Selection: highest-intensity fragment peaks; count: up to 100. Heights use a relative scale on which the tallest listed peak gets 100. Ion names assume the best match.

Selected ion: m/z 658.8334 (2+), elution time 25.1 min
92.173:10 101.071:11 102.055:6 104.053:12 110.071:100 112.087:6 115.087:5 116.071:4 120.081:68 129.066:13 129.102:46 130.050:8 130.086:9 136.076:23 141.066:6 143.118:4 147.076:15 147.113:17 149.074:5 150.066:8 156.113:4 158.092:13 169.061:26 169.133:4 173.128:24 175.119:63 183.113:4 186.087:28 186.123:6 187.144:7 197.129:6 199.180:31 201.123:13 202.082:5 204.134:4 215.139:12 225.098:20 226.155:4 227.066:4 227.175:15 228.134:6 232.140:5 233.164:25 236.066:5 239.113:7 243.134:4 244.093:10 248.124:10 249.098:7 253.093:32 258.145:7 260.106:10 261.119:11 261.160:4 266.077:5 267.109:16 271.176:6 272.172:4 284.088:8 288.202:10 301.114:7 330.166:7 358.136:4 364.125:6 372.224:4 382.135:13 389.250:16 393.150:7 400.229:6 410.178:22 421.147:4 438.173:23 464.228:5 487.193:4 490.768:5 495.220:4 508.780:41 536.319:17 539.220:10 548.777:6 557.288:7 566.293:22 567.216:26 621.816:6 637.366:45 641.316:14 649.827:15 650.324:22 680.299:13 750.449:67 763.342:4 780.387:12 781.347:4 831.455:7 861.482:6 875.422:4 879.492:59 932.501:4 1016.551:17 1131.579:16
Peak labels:
y1 +R: 175.119
y2 +L: 288.202
y3 +T: 389.250
y4 +F: 536.319
y5 +T: 637.366
y6 +L: 750.449
y7 +E: 879.492
y8 +H: 1016.551
y8^2: 508.780
y9 +D: 1131.579
y9^2: 566.293
b2 +GQ: 186.087
b3 +D: 301.114
b4 +H: 438.173
b5 +E: 567.216
b6 +L: 680.299
b7 +T: 781.347
y2-17: 271.176
y3-17: 372.224
y7-18: 861.482
y9-18^2: 557.288
b2-17: 169.061
b3-17: 284.088
b4-17: 421.147
b7-18: 763.342
a2: 158.092
a4: 410.178
a5: 539.220
prec-18^2: 649.827
prec-17^2: 650.324
internal LT-28: 187.144
internal LT-18: 197.129
internal LT: 215.139
internal DH-28: 225.098
internal HE-28: 239.113
internal EL: 243.134
internal QD: 244.093
internal HE-18: 249.098
internal DH: 253.093
internal HE: 267.109
internal DHE-18: 364.125
internal DHE: 382.135
internal DHEL: 495.220
imm(Q): 101.071
imm(E): 102.055
imm(H): 110.071
imm(R-17): 112.087
imm(F): 120.081
Proposed peptide: GQDHELTFTLR, probability 99%
Modified residues: none
Molecular formula: C57H89N17O19
Precursor error: +0.1 ppm
Explained intensity: 66%
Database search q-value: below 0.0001
Protein match: Heat shock protein (VSAL_I2085, B6EI33)
Position in protein: 133-143
Organism: Aliivibrio salmonicida
Precursor neutral mass: 1315.652 Da

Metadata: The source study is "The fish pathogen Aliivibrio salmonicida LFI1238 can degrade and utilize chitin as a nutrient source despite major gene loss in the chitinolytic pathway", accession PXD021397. Sample from Aliivibrio salmonicida LFI1238. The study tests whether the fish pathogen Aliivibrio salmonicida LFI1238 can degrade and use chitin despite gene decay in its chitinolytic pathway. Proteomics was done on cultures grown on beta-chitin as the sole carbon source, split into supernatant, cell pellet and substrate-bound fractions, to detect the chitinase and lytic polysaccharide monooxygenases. Sample conditions: strain: LFI1238; medium: minimal medium with 1% beta-chitin as sole carbon source; time: mid-exponential phase. Protease used: trypsin. Note that the data were acquired on Q Exactive with HCD fragmentation.